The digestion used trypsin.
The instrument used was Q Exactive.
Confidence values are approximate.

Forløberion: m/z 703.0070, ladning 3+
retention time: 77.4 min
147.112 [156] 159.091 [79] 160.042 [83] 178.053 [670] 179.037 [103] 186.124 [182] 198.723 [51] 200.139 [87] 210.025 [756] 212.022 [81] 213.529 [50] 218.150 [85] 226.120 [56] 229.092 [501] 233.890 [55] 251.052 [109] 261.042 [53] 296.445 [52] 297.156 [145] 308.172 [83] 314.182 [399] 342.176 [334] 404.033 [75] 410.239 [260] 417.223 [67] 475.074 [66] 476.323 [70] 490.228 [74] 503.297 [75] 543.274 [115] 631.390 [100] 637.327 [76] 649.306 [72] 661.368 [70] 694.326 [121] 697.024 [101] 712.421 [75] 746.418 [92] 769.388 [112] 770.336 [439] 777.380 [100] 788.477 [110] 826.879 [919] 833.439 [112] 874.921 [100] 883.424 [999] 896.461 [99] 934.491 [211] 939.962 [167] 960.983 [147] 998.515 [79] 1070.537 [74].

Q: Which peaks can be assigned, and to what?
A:
mz,ion
147.112,y1 +K
218.150,y2 +A
770.336,y13++
826.879,y14++ +L
883.424,y15++ +I
939.962,y16++ +I
229.092,b3 +GGN
342.176,b4 +I
1070.537,b10
200.139,y2-H2O
314.182,a4

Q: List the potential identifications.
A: GGNIILAC[Carbamidomethyl]RDMEKC[Carbamidomethyl]EAAAK (confidence 0.99)

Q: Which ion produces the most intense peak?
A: At m/z 883.424 the ion is y15++, which denotes the last 15 residues (ILACRDMEKCEAAAK), charge 2+.

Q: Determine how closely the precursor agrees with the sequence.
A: The m/z calculates to 703.0079, so the error is -1.3 ppm.